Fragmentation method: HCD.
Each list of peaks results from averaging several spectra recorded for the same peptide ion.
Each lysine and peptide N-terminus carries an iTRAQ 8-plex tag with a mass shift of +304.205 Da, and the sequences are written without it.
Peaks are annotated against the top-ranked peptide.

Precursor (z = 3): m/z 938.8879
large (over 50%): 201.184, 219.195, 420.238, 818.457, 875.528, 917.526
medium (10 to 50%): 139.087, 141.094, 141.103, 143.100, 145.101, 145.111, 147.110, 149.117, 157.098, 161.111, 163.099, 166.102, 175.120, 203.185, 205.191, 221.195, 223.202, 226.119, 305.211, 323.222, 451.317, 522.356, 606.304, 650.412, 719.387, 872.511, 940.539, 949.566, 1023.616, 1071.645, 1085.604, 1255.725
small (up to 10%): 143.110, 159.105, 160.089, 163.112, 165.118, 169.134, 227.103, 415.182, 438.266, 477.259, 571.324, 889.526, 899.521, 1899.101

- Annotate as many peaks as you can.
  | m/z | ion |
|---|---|
| 451.32 | y1 +K |
| 522.36 | y2 +A |
| 650.41 | y4 +GA |
| 875.53 | y6 +PQ |
| 438.27 | y6++ |
| 1071.65 | y8 +PV |
| 949.57 | y13++ |
| 420.24 | b1 +N[+0.9840] |
| 477.26 | b2 +G |
| 606.30 | b3 +E |
| 719.39 | b4 +L |
| 818.46 | b5 +V |
| 917.53 | b6 +V |
| 1085.60 | b8 +PA |
| 872.51 | b11++ +PEK |
| 899.52 | b6-H2O |
| 889.53 | a6 |
| 226.12 | int PQ |
| 227.10 | int PE |
| 305.21 | cleaved tag |

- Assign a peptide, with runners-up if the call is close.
  N[+0.9840]GELVVPAPEKPVPQGAAK
Confidence: confident